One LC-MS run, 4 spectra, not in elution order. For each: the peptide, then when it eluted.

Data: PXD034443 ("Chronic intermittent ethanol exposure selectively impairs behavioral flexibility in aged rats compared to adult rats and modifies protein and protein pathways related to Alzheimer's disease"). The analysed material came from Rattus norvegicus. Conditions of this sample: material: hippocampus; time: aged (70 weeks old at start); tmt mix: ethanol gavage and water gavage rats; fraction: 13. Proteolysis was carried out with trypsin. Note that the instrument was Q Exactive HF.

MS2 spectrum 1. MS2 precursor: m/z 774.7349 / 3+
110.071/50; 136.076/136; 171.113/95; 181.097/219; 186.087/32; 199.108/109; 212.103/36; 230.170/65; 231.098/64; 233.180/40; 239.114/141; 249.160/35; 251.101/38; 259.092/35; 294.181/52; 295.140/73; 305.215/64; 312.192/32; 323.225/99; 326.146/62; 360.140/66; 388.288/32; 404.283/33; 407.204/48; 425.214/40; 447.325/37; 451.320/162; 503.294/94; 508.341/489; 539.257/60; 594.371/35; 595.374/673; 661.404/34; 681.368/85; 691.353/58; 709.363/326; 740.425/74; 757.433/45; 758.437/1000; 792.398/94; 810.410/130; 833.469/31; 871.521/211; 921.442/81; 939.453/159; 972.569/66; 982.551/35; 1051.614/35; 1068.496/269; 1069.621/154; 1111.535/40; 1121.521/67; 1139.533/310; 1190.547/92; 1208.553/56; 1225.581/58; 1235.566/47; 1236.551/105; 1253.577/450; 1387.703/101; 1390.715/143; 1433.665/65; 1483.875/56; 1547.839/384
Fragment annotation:
ion	m/z
y(4)	758.437
y(3)	595.374
y(2)	508.341
b(12)	1253.577
b(7)	709.363
b(11)	1139.533
b(10)	1068.496
PT-H2O internal	181.097
y(5)	871.521
y(1)	451.320
b(9)	939.453
y(7)	1069.621
b(2)	239.114
imm(Y)	136.076
b(8)	810.410
PT internal	199.108
b(12)-NH3	1236.551
GI internal	171.113
b(8)-H2O	792.398
a(7)	681.368
b(9)-H2O	921.442
y(4)-H2O	740.425
b(11)-H2O	1121.521
TEE internal	360.140
y(6)	972.569
b(14)-H2O	1433.665
TE internal	231.098
cleaved tag	305.215
b(3)	326.146
b(5)	539.257
a(12)	1225.581
b(7)-H2O	691.353
PTI-H2O internal	294.181
imm(H)	110.071
b(4)-H2O	407.204
b(12)-H2O	1235.566
a(11)	1111.535
b(4)	425.214
YS internal	251.101
NP internal	212.103
EE internal	259.092
y(7)-H2O	1051.614
AN internal	186.087
PTI internal	312.192
Candidate: THSVNGITEEANPTIYSGK[TMTpro]
How sure: 99%
Retention time: 45.3 min

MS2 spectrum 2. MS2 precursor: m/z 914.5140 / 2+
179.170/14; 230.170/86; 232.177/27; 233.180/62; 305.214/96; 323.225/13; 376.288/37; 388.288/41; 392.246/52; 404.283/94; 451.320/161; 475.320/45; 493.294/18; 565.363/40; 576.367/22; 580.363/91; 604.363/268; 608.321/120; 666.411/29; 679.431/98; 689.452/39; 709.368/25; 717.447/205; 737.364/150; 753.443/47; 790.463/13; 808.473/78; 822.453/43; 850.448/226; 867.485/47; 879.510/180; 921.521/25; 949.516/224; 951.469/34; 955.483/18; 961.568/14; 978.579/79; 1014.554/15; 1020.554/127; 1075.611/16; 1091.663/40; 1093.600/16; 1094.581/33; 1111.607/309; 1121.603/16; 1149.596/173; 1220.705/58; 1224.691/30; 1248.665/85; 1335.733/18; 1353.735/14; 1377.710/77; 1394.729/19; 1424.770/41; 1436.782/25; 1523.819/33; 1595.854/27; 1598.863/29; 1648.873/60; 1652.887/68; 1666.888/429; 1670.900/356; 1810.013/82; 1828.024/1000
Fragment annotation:
ion	m/z
precursor	1828.024
b(5)	850.448
b(6)	949.516
y(5)	879.510
b(8)	1149.596
y(1)	451.320
b(4)	737.364
b(7)	1020.554
b(3)	608.321
y(3)	679.431
cleaved tag	305.214
y(2)	580.363
b(9)	1248.665
y(6)	978.579
y(4)	808.473
b(10)	1377.710
y(8)	1220.705
b(1)	392.246
a(5)	822.453
y(7)	1091.663
a(6)	921.521
y(10)	1436.782
a(4)	709.368
y(9)	1335.733
b(2)	493.294
a(8)	1121.603
y(4)-H2O	790.463
Candidate: [TMTpro]-STDELVAEVEK[TMTpro]
How sure: 99%
Retention time: 66.4 min

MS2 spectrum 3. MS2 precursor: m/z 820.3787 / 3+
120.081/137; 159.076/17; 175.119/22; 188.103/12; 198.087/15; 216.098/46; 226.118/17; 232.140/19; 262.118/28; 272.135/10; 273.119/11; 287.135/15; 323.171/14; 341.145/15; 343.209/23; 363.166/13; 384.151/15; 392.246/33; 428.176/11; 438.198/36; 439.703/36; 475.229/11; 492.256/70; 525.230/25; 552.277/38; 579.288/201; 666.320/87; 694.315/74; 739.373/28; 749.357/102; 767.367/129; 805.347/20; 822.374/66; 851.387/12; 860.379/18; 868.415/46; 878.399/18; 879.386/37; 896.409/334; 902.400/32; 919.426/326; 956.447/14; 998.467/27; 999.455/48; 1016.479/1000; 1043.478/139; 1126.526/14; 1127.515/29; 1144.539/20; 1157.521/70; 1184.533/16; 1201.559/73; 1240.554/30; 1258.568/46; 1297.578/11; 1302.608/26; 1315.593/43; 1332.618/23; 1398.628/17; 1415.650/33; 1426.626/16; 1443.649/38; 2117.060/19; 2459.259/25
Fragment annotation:
ion	m/z
y(9)	1016.479
b(5)	896.409
y(8)	919.426
y(5)	579.288
b(6)	1043.478
imm(F)	120.081
b(4)	767.367
b(4)-H2O	749.357
b(3)	666.320
y(6)	694.315
y(11)	1201.559
y(4)	492.256
b(7)	1157.521
y(7)	822.374
y(9)-NH3	999.455
NT internal	216.098
a(5)	868.415
b(8)	1258.568
b(9)	1315.593
b(2)	552.277
b(10)	1443.649
b(5)-NH3	879.386
PPQD internal	438.198
a(10)	1415.650
b(1)	392.246
y(8)-NH3	902.400
b(8)-H2O	1240.554
y(10)-NH3	1127.515
FN internal	262.118
a(4)	739.373
y(9)-H2O	998.467
y(12)	1302.608
PPQDS internal	525.230
y(1)	175.119
y(7)-NH3	805.347
y(10)	1144.539
y(2)	232.140
b(5)-H2O	878.399
TG internal	159.076
y(13)-H2O	1398.628
QP internal	226.118
b(10)-NH3	1426.626
y(11)-NH3	1184.533
NT-H2O internal	198.087
TGQ internal	287.135
PQD internal	341.145
QPP internal	323.171
y(10)-H2O	1126.526
FNT internal	363.166
NT-CO internal	188.103
y(4)-NH3	475.229
NTG internal	273.119
b(9)-H2O	1297.578
PQDS internal	428.176
Candidate: [TMTpro]-SC[Carbamidomethyl]NTEFNTGQPPQDSPYGR
How sure: 99%
Retention time: 44.1 min

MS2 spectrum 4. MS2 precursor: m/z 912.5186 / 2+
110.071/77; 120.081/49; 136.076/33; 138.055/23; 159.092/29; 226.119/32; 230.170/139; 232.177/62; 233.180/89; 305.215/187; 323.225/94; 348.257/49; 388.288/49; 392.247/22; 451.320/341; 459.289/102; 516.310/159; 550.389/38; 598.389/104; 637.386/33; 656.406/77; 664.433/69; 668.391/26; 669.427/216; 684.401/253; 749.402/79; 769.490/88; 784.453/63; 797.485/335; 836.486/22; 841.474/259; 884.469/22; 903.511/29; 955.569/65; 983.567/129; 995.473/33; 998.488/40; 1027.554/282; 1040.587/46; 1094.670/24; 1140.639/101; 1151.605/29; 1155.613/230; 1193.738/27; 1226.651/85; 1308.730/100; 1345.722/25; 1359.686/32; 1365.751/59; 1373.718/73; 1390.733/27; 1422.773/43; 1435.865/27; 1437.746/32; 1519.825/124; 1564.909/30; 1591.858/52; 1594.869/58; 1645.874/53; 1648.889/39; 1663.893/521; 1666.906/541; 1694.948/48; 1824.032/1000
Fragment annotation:
ion	m/z
precursor	1824.032
y(1)	451.320
b(6)	797.485
y(6)	1027.554
y(5)	841.474
b(5)	684.401
b(9)	1155.613
y(3)	669.427
cleaved tag	305.215
b(3)	516.310
b(7)	983.567
y(2)	598.389
b(2)	459.289
y(7)	1140.639
y(9)	1308.730
a(6)	769.490
b(10)	1226.651
a(5)	656.406
b(11)	1373.718
a(7)	955.569
y(4)	784.453
y(10)	1365.751
imm(F)	120.081
b(8)	1040.587
y(11)	1422.773
GPA internal	226.119
precursor-H2O^2+	903.511
imm(W)	159.092
a(11)	1345.722
Candidate: [TMTpro]-PGGPALWGDAFK[TMTpro]
How sure: 99%
Retention time: 81.2 min